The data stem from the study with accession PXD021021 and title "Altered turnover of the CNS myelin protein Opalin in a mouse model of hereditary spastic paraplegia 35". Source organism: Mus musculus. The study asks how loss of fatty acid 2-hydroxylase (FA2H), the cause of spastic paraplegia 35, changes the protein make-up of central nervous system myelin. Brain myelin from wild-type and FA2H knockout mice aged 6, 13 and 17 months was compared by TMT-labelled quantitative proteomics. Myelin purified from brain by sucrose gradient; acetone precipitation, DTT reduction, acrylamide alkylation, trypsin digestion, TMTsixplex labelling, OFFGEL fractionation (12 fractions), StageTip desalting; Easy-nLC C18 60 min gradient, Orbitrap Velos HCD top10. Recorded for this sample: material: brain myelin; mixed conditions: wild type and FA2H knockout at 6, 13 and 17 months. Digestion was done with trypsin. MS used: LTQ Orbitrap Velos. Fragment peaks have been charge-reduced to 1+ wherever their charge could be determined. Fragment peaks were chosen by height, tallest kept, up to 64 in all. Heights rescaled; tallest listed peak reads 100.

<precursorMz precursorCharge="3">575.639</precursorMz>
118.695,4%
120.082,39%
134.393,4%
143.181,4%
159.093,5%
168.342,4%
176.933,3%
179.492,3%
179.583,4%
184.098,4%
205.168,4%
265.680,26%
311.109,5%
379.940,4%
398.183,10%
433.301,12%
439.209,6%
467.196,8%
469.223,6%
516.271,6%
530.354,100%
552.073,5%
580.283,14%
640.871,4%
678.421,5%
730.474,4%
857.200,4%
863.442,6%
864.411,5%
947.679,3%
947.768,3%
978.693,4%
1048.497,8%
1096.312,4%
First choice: M[+15.9949]YGVLPWNAFPGK[+229.1629], almost certain
Mods: oxidation on M1 and a TMT 6/10/11-plex tag on K13
Theoretical neutral mass: 1723.8959 Da
Bonds covered: 6 of 12
From protein: Myelin proteolipid protein (Plp1, P60202)
Residues: 206-218
Ion assignments:
  120.08 imm F
  159.09 imm W
  265.68 y3 2+
  311.11 b2
  398.18 internal-PWN
  433.30 y2
  467.20 b4
  469.22 internal-PWNA
  530.35 y3
  580.28 b5
  1048.50 b9